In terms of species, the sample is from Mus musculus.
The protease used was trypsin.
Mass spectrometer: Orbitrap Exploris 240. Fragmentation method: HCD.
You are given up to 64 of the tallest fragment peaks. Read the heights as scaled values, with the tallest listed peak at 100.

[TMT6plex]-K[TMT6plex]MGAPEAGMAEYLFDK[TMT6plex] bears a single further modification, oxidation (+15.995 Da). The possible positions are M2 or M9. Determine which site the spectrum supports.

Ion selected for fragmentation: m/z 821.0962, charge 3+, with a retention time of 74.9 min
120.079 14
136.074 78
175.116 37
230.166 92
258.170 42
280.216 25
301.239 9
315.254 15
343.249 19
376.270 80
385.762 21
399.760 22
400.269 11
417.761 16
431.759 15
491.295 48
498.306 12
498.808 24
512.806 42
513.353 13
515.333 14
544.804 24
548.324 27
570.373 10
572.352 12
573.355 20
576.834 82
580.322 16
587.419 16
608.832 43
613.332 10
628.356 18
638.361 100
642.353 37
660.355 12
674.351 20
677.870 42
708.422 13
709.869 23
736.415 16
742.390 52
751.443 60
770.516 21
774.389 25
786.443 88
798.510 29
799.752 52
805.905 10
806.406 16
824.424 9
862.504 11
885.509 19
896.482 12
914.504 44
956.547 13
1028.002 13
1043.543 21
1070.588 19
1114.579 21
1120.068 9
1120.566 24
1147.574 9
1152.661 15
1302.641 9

Site assignment: M2 ([TMT6plex]-K[TMT6plex]M[Oxidation]GAPEAGMAEYLFDK[TMT6plex]). b6++ at 544.804, b7++ at 580.322 and b8++ at 608.832 can be matched with the modification on M2, but not with it on M9.

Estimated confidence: 0.99
Assigned peaks: 120.079 -> immonium F; 136.074 -> immonium Y; 230.166 -> cleaved tag; 376.270 -> y1+; 431.759 -> b4++; 491.295 -> y2+; 544.804 -> b6++; 580.322 -> b7++; 587.419 -> b1+; 608.832 -> b8++; 638.361 -> y3+; 674.351 -> b9++; 709.869 -> b10++; 751.443 -> y4+; 774.389 -> b11++; 798.510 -> b4-CH4SO+; 862.504 -> b4+; 914.504 -> y5+; 1043.543 -> y6+; 1070.588 -> b6-H2O+; 1114.579 -> y7+; 1152.661 -> b8-CH4SO+; 1302.641 -> y9+
Looks chimeric with: [TMT6plex]-IGLGTDVAGGYSYSM[Oxidation]LDAIRR, charge 3, m/z 820.75; its peaks: 175.116 -> y1+; 400.269 -> b2+; 513.353 -> b3+; 515.333 -> y4+; 570.373 -> b4+; 786.443 -> b6+; 885.509 -> b7+; 956.547 -> b8+